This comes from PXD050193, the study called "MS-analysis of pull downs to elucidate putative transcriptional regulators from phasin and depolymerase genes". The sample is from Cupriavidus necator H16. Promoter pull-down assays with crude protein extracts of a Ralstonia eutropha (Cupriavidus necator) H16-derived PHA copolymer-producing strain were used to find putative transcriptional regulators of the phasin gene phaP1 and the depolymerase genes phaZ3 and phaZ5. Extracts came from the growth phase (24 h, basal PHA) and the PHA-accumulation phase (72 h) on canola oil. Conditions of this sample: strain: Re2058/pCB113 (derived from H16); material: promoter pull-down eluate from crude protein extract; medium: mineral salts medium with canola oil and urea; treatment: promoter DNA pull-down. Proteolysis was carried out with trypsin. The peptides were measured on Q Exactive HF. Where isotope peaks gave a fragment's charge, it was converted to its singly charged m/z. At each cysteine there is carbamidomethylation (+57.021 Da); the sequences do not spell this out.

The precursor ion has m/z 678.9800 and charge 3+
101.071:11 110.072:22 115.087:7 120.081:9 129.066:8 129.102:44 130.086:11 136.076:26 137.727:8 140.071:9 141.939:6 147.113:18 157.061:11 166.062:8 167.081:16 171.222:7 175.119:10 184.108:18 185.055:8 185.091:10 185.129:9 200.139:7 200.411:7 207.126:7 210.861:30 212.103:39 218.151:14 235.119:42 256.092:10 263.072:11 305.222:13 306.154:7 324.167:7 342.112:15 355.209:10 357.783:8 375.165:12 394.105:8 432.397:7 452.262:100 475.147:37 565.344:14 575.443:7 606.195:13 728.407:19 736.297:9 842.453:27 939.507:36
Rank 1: QTM[Oxidation]DMLADSSPNYLPHAK - 55% / QTMDM[Oxidation]LADSSPNYLPHAK - 45%
These differ only in where the modification sits.
Protein's organism: Cupriavidus necator | Measured neutral mass: 2033.918 Da
Identified fragments (first sequence): 147.11 is y1, 218.15 is y2, 355.21 is y3, 452.26 is y4, 565.34 is y5, 728.41 is y6, 842.45 is y7, 939.51 is y8, 736.30 is b6, 129.10 is y1-H2O, 130.09 is y1-NH3, 200.14 is y2-H2O, 212.10 is b2-H2O, 475.15 is b4-NH3, 606.20 is b5-NH3, 101.07 is a1, 167.08 is int. SP-H2O, 185.09 is int. SP, 185.13 is int. LA, 207.13 is int. PH-CO, 235.12 is int. PH, 263.07 is int. M[Oxidation]D, 306.15 is int. PHA, 375.17 is int. PNY, 110.07 is imm H, 136.08 is imm Y